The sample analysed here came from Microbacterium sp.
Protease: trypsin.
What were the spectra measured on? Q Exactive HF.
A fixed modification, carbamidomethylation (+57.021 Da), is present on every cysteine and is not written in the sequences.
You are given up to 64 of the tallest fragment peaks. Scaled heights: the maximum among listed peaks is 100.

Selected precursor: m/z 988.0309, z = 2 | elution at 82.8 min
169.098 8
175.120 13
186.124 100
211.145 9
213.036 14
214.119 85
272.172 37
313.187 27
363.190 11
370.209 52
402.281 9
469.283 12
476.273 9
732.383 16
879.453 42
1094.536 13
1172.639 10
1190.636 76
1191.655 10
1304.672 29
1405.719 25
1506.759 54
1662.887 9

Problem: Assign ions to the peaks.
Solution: 363.190 -> y3 +TDK, 476.273 -> y4 +I, 732.383 -> y7 +ANA, 879.453 -> y8 +F, 1190.636 -> y11 +PTI, 1304.672 -> y12 +N, 1405.719 -> y13 +T, 1506.759 -> y14 +T, 1662.887 -> y16 +GV, 214.119 -> b2 +NV, 313.187 -> b3 +V, 370.209 -> b4 +G, 469.283 -> b5 +V, 1172.639 -> y11-H2O, 186.124 -> a2

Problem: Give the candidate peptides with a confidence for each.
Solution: NVVGVTTNPTIFANAITDK (99%)

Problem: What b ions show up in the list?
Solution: b2, b3, b4 and b5.